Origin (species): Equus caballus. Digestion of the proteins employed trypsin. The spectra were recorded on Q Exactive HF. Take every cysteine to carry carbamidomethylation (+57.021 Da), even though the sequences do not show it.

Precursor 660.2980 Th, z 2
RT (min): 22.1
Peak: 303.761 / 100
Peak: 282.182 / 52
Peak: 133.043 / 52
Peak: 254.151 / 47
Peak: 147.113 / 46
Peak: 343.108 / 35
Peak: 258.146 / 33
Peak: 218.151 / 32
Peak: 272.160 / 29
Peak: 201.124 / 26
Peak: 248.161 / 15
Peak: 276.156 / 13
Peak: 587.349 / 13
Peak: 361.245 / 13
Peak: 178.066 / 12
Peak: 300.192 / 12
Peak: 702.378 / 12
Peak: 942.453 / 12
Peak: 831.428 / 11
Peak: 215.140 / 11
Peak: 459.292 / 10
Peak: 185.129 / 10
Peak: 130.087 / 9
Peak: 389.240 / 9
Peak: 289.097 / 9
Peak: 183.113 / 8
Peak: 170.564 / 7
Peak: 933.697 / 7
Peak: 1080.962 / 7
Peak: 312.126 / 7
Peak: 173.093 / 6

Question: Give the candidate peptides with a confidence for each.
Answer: EACQEDGAQIAK
How sure: 0.99
Alternatives: none

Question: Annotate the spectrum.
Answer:
imm(C(cam)): 133.043
y1: 147.113
b3-H2O: 343.108
y2: 218.151
y2-NH3: 201.124
y6: 587.349
y7: 702.378
y9-NH3: 942.453
y8: 831.428
y4: 459.292
y1-NH3: 130.087
a2: 173.093

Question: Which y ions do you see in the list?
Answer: y1, y2, y4, y6, y7 and y8.

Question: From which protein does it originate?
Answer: Hyaluronan and proteoglycan link protein 3 (HAPLN3, A0A5F5PRS6), residues 334 to 345.

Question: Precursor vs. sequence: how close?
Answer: We calculate m/z 660.2984, so the error is -0.7 ppm.